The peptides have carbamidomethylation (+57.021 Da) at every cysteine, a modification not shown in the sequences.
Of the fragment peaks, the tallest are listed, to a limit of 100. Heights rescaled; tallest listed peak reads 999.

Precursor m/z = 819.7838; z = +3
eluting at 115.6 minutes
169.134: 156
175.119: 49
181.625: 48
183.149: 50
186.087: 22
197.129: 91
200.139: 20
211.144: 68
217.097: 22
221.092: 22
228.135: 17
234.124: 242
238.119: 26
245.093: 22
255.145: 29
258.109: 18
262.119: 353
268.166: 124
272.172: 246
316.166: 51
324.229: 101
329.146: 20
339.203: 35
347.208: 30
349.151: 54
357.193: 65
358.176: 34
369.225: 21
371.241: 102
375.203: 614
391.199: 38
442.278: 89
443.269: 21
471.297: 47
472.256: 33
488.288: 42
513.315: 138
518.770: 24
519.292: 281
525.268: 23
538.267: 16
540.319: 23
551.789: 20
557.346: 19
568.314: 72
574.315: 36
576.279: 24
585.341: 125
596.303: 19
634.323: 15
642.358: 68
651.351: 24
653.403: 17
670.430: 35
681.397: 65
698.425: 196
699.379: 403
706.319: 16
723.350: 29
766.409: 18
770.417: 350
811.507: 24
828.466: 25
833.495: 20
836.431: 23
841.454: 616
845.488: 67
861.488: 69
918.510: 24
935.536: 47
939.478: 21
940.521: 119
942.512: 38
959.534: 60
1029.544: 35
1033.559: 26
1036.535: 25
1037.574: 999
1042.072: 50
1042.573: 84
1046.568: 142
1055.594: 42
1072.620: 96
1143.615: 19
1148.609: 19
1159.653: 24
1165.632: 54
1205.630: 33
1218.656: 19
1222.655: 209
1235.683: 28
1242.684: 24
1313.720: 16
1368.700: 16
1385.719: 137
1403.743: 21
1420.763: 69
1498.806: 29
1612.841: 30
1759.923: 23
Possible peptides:
* NFLPILFNLYGQPVAAGEAAVPR - high
Mods: none | Molecular formula: C116H177N29O30 | Error: +3.2 ppm | Bond coverage: 21 of 22 | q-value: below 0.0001 | Neutral mass: 2456.330 Da
Ion assignments: int(PV-CO) = 169.134, y1 = 175.119, int(LP-CO) = 183.149, int(GQ) = 186.087, int(PV) = 197.129, int(NL-CO) = 200.139, int(LP) = 211.144, int(YG) = 221.092, int(NL) = 228.135, a2 = 234.124, b2-NH3 = 245.093, y2-NH3 = 255.145, int(AGE) = 258.109, b2 = 262.119, int(PVA) = 268.166, y2 = 272.172, int(LPI) = 324.229, int(AAGE) = 329.146, int(PVAA) = 339.203, a3 = 347.208, int(YGQ) = 349.151, b3-H2O = 357.193, b3-NH3 = 358.176, y3 = 371.241, b3 = 375.203, int(NLY) = 391.199, y4 = 442.278, int(FLPI) = 471.297, b4 = 472.256, int(ILFN) = 488.288, y5 = 513.315, y11++ = 519.292, int(PVAAGE) = 525.268, int(FNLY) = 538.267, a5 = 557.346, b5-NH3 = 568.314, y12-H2O++ = 574.315, b5 = 585.341, y6 = 642.358, a6 = 670.430, b6-NH3 = 681.397, b6 = 698.425, y7 = 699.379, y8 = 770.417, b7-NH3 = 828.466, y9 = 841.454, b7 = 845.488, y10 = 940.521, b8-NH3 = 942.512, b8 = 959.534, y20-NH3++ = 1033.559, y11 = 1037.574, y20++ = 1042.072, y20++ 13C = 1042.573, b9-NH3 = 1055.594, b9 = 1072.620, y12-NH3 = 1148.609, y12 = 1165.632, y13-NH3 = 1205.630, b10-NH3 = 1218.656, y13 = 1222.655, b10 = 1235.683, y14-NH3 = 1368.700, y14 = 1385.719, b12-NH3 = 1403.743, b12 = 1420.763, y15 = 1498.806, y16 = 1612.841, y17 = 1759.923

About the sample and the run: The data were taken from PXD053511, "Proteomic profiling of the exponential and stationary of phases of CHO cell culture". Organism: Cricetulus griseus. Sample conditions: strain: CHO-K1GS (non-antibody producing); material: cell pellet; medium: CD FortiCHO with 4 mM L-glutamine; treatment: cycloheximide before harvest; dose: 100 µg/ml for 5 min; time: 96 h (exponential phase). The protein sample was treated with trypsin for digestion. Mass spectrometer: Orbitrap Eclipse. Fragmentation method: HCD.